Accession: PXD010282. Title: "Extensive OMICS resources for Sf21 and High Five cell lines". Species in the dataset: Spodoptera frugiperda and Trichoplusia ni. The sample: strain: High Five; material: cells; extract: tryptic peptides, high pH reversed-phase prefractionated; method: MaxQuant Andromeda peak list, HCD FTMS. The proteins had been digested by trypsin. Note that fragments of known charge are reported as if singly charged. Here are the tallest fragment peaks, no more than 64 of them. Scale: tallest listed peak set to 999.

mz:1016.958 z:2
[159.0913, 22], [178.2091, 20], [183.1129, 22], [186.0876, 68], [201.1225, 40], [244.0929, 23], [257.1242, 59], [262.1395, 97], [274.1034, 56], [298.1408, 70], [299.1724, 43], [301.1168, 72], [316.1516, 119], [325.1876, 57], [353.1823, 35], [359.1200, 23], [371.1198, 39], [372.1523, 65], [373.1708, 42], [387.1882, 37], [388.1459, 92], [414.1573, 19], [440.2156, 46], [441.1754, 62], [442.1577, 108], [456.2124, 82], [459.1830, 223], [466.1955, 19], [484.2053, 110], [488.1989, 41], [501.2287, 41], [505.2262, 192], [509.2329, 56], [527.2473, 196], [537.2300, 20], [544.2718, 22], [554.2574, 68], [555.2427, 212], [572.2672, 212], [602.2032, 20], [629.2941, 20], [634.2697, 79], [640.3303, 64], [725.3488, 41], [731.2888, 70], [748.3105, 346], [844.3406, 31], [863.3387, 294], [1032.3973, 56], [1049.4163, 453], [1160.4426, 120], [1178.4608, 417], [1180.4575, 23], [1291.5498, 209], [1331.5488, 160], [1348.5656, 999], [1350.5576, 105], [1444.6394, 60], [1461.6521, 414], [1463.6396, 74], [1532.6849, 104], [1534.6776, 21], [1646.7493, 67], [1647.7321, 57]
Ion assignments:
* 262.1395 = y2
* 505.2262 = y4
* 634.2697 = y5
* 748.3105 = y6
* 863.3387 = y7
* 1049.4163 = y8
* 1178.4608 = y9
* 1291.5498 = y10
* 1348.5656 = y11
* 1461.6521 = y12
* 1532.6849 = y13
* 1646.7493 = y14
* 201.1225 = b2
* 316.1516 = b3
* 387.1882 = b4
* 501.2287 = b5
* 572.2672 = b6
* 373.1708 = y3-H2O
* 488.1989 = y4-NH3
* 731.2888 = y6-NH3
* 1032.3973 = y8-NH3
* 1160.4426 = y9-H2O
* 1331.5488 = y11-NH3
* 1444.6394 = y12-NH3
* 183.1129 = b2-H2O
* 298.1408 = b3-H2O
* 484.2053 = b5-NH3
* 554.2574 = b6-H2O
* 555.2427 = b6-NH3
* 725.3488 = b8-NH3
* 544.2718 = a6
* 186.0876 = internal AN
* 244.0929 = internal NE
* 257.1242 = internal ANA
* 274.1034 = internal SDA
* 299.1724 = internal NAL
* 301.1168 = internal DAN
* 359.1200 = internal DNE
* 372.1523 = internal DANA
* 388.1459 = internal SDAN
* 159.0913 = immonium W
What it could be:
* ISDANALGLEWDNENEDK (prob. 99%)
Modifications: none | Elemental formula: C85H129N23O35 | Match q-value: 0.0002 | Species: Trichoplusia ni